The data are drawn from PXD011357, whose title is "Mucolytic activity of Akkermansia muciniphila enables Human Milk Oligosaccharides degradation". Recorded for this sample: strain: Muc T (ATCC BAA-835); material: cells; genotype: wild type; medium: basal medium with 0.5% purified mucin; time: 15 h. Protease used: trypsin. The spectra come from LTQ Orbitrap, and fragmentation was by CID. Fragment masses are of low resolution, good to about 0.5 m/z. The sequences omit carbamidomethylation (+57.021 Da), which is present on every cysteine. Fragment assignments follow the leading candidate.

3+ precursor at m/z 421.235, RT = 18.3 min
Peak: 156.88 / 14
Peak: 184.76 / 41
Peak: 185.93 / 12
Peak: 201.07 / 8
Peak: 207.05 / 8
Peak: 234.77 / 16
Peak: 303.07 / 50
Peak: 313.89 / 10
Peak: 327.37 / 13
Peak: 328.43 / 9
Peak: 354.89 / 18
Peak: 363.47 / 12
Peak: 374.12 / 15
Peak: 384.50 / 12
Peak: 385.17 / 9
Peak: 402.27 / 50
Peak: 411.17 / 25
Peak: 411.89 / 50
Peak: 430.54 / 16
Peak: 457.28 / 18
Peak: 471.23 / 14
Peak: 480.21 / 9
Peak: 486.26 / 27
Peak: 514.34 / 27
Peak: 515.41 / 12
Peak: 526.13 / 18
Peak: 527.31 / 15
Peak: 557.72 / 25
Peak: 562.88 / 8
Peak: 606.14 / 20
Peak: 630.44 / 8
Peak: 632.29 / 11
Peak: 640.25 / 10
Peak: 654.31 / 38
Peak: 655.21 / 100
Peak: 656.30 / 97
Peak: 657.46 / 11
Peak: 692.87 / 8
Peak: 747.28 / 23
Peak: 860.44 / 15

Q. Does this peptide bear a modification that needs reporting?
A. No, none.

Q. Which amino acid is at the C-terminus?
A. Arginine, R.

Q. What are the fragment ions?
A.
  207.05 a2
  303.07 y2
  374.12 b7(2+)
  385.17 y3-NH3
  402.27 y3
  471.23 b9-H2O(2+)
  480.21 b9(2+)
  514.34 y9(2+)
  557.72 y10(2+)
  630.44 y5
  632.29 b6
  747.28 b7
  860.44 b8

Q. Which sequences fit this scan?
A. FSKPTADLVQR
ID confidence: very strong
Could also be: nothing close

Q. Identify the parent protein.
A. Argininosuccinate lyase (argH, B2UQD9), residues 9 to 19.

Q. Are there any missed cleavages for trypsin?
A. None present.